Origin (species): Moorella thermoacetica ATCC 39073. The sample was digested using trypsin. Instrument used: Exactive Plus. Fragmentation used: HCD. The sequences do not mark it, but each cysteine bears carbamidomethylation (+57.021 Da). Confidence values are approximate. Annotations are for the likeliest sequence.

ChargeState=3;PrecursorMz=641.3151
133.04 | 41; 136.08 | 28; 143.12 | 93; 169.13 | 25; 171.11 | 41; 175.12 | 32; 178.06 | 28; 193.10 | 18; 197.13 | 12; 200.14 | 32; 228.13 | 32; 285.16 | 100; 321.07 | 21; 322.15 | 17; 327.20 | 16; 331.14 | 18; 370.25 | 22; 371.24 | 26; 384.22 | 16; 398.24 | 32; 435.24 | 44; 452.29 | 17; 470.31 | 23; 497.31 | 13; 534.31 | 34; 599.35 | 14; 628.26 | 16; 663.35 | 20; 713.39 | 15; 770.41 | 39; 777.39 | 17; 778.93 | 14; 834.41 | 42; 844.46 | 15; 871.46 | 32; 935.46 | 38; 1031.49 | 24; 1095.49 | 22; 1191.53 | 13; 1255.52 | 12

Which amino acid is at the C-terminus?
R (arginine).

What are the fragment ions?
175.12 is y1, 322.15 is y2, 435.24 is y3, 534.31 is y4, 663.35 is y5, 777.39 is y6, 834.41 is y7, 935.46 is y8, 1095.49 is y9, 1255.52 is y10, 628.26 is y10^2+, 171.11 is b2, 285.16 is b3, 398.24 is b4, 497.31 is b5, 371.24 is y3-CH4SO, 470.31 is y4-CH4SO, 599.35 is y5-CH4SO, 713.39 is y6-CH4SO, 770.41 is y7-CH4SO, 871.46 is y8-CH4SO, 1031.49 is y9-CH4SO, 1191.53 is y10-CH4SO, 143.12 is a2, 370.25 is a4, 200.14 is internal-IN-CO, 228.13 is internal-IN, 321.07 is internal-CC, 327.20 is internal-NLV, 331.14 is internal-GIC, 384.22 is internal-NLVG, 133.04 is Imm-C(cam)

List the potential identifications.
GINLVGICCTGNEVLM[+15.9949]R
Chance of being right: 0.99
Lower-ranked matches: none found

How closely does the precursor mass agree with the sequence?
From the calculated m/z, 641.3146, an error of +0.8 ppm follows.

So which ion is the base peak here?
You are looking at b3 at m/z 285.16, which corresponds to the first 3 residues (GIN), charge 1+.